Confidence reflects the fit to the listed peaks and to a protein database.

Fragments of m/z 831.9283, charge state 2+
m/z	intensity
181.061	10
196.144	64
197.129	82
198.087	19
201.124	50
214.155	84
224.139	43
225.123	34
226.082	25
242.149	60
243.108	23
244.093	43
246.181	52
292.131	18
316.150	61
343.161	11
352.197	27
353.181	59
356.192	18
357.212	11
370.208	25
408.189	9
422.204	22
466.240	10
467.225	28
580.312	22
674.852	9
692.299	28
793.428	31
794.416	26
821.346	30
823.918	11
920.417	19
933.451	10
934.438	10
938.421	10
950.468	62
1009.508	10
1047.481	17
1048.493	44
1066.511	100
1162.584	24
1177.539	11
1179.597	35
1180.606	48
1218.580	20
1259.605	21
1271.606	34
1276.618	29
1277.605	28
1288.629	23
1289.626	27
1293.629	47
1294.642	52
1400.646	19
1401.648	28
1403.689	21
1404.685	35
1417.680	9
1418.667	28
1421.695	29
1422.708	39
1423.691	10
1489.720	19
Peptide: QLQNLGTDRFDEVK, firm, 99%
Modified residues: none; Monoisotopic mass: 1661.8373 Da; Precursor mass error: +2.9 ppm; Share of listed intensity explained: 60%; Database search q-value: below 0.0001; Stretches of unproven order: Q1-L2, T7-D8, R9-D11, V13-K14
Interpreted peaks:
mz,ion
1066.511,y9
214.155,a2
242.149,b2
353.181,b3-NH3
246.181,y2
1294.642,y11 M+1
1180.606,y10 M+1
1293.629,y11
1048.493,y9-H2O
224.139,b2-H2O
1422.708,y12 M+1
1179.597,y10
1404.685,y12-NH3
1271.606,b11-NH3
225.123,b2-NH3
793.428,y6
1276.618,y11-NH3
1421.695,y12
1401.648,b12-NH3 M+1
467.225,b4-NH3
1289.626,b11 M+1
352.197,b3-H2O
370.208,b3
1162.584,y10-NH3
1288.629,b11
243.108,internal QN
580.312,b5-NH3
1403.689,y12-H2O
1400.646,b12-NH3
356.192,internal LQN
357.212,y3-H2O
1009.508,y8
466.240,b4-H2O
1417.680,b12

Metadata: Origin (species): Leishmania mexicana MHOM/GT/2001/U1103. The sample was digested using trypsin. MS/MS on Q Exactive, fragmentation by HCD.